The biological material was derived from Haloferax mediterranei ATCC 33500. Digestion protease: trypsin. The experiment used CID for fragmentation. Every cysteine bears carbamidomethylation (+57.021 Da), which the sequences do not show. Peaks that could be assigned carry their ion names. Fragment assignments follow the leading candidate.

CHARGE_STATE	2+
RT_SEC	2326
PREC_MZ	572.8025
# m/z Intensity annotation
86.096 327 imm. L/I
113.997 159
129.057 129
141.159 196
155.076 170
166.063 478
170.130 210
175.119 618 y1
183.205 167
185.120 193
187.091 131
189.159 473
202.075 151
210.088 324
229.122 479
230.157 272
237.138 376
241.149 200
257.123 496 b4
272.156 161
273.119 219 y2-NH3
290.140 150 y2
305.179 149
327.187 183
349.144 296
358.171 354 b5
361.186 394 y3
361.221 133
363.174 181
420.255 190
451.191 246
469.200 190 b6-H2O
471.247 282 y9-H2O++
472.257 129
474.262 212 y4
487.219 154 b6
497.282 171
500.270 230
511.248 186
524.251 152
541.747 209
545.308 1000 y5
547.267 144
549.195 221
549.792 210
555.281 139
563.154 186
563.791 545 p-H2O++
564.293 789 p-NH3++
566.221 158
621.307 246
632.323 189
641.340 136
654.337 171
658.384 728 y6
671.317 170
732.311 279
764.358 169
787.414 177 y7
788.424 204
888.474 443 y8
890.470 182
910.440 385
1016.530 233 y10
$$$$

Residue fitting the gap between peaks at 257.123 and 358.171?
Difference 101.048, in line with threonine (T) (residue mass 101.048).

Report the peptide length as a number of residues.
The peptide is 12 residues long.

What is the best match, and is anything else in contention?
GAGATEIAIADR
Conf.: 0.99

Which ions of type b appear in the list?
b4, b5 and b6.

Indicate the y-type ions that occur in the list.
y1, y2, y3, y4, y5, y6, y7, y8 and y10.